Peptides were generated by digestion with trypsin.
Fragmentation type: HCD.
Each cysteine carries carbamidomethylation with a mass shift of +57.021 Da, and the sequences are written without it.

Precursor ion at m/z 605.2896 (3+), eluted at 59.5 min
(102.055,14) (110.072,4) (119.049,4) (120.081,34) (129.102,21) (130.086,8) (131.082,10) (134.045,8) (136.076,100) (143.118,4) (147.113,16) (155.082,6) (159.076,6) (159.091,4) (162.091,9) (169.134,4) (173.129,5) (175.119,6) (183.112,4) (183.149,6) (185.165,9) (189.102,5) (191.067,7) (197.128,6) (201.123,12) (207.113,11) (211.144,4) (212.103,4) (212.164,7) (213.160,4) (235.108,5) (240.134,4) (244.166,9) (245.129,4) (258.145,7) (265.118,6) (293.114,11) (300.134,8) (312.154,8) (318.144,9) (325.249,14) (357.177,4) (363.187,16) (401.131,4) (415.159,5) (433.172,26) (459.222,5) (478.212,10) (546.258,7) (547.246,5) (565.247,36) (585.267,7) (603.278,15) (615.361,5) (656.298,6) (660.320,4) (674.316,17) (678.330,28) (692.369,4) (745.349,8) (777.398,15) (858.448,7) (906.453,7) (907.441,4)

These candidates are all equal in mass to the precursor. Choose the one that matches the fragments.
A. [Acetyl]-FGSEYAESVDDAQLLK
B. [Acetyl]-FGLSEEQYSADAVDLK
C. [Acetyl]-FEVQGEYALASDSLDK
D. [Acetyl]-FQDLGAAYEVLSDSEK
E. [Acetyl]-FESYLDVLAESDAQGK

D ([Acetyl]-FQDLGAAYEVLSDSEK). The counts of b and y ions that match are 1 for A, 1 for B, 3 for C, 12 for D and 1 for E.

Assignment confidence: 99%
Identified fragments: 102.055 immonium E, 120.081 immonium F, 129.102 y1-H2O, 130.086 y1-NH3, 136.076 immonium Y, 147.113 y1, 162.091 a1, 173.129 internal LS-CO, 183.112 internal LS-H2O, 185.165 internal VL-CO, 201.123 internal LS, 207.113 internal AY-CO, 213.160 internal VL, 235.108 internal AY, 258.145 y2-H2O, 265.118 internal YE-CO, 293.114 internal YE, 300.134 b2-H2O, 318.144 b2, 357.177 internal QDL, 363.187 y3, 415.159 b3-H2O, 433.172 b3, 478.212 y4, 546.258 b4, 565.247 y5, 585.267 b5-H2O, 603.278 b5, 656.298 b6-H2O, 660.320 y6-H2O, 674.316 b6, 678.330 y6, 745.349 b7, 777.398 y7